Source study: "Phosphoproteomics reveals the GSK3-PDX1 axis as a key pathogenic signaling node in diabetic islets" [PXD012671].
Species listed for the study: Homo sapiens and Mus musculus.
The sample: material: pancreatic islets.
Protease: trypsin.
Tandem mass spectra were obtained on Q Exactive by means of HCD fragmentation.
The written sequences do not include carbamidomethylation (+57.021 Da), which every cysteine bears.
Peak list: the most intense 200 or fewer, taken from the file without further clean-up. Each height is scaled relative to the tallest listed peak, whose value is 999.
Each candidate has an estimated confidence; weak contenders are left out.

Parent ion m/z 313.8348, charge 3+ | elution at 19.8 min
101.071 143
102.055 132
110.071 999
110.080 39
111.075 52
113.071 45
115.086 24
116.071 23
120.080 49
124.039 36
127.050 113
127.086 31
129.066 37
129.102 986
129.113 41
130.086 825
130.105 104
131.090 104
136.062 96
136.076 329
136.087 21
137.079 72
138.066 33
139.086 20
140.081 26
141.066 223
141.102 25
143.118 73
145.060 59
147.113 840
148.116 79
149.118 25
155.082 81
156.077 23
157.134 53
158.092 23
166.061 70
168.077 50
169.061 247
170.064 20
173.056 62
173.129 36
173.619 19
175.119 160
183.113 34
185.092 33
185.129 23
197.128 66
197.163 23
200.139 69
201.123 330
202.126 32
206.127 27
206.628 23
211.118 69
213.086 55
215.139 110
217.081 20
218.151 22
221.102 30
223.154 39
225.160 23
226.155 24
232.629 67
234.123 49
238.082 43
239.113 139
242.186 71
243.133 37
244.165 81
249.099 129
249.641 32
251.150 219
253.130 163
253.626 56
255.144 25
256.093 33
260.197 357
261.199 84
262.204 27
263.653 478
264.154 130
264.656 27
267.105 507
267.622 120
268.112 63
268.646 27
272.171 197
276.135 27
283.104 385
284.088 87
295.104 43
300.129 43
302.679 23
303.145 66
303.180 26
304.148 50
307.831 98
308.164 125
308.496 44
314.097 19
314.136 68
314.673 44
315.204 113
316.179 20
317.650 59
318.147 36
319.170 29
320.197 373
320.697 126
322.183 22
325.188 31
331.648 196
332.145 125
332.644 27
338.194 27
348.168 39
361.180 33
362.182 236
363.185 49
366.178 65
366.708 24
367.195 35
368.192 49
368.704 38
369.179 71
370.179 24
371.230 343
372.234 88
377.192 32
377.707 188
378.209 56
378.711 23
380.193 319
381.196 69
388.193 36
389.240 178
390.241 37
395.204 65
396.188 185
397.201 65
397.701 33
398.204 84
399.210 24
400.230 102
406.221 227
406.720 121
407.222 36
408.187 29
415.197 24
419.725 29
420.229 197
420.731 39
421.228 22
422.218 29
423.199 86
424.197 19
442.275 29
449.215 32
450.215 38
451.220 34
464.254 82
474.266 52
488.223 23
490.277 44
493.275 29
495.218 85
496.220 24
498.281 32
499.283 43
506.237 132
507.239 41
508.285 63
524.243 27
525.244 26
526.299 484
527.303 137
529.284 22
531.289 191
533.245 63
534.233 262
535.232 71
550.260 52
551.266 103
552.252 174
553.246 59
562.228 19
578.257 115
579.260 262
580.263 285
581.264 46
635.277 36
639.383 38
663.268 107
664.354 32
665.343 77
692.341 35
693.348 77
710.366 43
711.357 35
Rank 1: QGDIHELK
Probability correct: 99%
Molecular formula: C40H66N12O14 | Precursor error: +0.5 ppm | Intensity explained: 58% | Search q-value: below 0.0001 | Protein's organism: Homo sapiens
Peak labels:
ion	m/z
a1	101.07
imm. E	102.06
imm. H	110.07
imm. H iso1	111.08
y1-H2O	129.10
y1-NH3	130.09
y1-H2O iso1	130.11
y1-NH3 iso1	131.09
internal GD-CO	145.06
y1	147.11
y1 iso1	148.12
y1 iso2	149.12
a2	158.09
b2-H2O	168.08
b2-NH3	169.06
b2-NH3 iso1	170.06
internal GD	173.06
internal EL-CO	215.14
internal IH-CO	223.15
y2-H2O	242.19
internal EL	243.13
internal IH	251.15
y2	260.20
y2 iso1	261.20
y2 iso2	262.20
y4++	263.65
y4++ iso1	264.15
y4++ iso2	264.66
b5-NH3++	267.62
b5++	276.14
b3-H2O	283.10
b3-NH3	284.09
p-H2O+++	307.83
p-NH3+++	308.16
p-NH3+++ iso1	308.50
y5++	320.20
y5++ iso1	320.70
b6-H2O++	331.65
b6-NH3++	332.15
b6-NH3++ iso1	332.64
internal IHE-H2O	362.18
internal IHE-H2O iso1	363.19
internal DIH	366.18
y6-H2O++	368.70
y3-H2O	371.23
y3-H2O iso1	372.23
y6++	377.71
y6++ iso1	378.21
y6++ iso2	378.71
internal IHE	380.19
internal IHE iso1	381.20
b7-H2O++	388.19
y3	389.24
y3 iso1	390.24
b4-H2O	396.19
y7++	406.22
y7++ iso1	406.72
y7++ iso2	407.22
internal GDIH	423.20
internal IHEL	493.28
internal DIHE	495.22
internal DIHE iso1	496.22
y4-H2O	508.29
y4	526.30
y4 iso1	527.30
b5-H2O	533.25
b5-NH3	534.23
b5-NH3 iso1	535.23
y5	639.38
b6-NH3	663.27